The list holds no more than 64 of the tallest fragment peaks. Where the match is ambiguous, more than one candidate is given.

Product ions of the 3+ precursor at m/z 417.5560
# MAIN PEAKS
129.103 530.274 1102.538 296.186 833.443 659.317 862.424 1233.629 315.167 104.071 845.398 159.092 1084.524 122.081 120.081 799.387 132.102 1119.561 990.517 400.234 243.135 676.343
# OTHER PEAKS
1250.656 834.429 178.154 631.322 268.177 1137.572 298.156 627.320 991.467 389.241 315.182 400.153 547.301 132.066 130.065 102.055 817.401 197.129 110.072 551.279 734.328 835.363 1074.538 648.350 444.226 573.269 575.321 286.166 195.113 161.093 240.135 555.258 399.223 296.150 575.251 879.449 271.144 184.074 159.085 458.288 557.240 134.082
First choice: KRFDEWKEL
ID confidence: firm, 99%
Intensity explained: 45% | Bonds covered: 5 of 8 | Organism: Homo sapiens | Order not shown by the fragments: K1-D4
Peak labels:
102.055  Imm-E
120.081  Imm-F
132.102  y1
159.092  Imm-W
243.135  y2-H2O
268.177  b2-NH3
389.241  y3
444.226  EWK internal
530.274  b4-NH3
547.301  b4
551.279  b8-H2O 2+
573.269  EWKE internal
575.321  y4
648.350  a5
659.317  b5-NH3
676.343  b5
834.429  a6
845.398  b6-NH3
862.424  b6
990.517  b7
1102.538  b8-NH3
1119.561  b8
1250.656  precursor

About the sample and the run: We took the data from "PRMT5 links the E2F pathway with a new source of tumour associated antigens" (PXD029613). Sample species: Homo sapiens. Sample conditions: strain: HCT116; material: colon cancer cells. Keep in mind that nobody digested this sample with a protease before measuring it. Mass spectrometer: Orbitrap Fusion Lumos.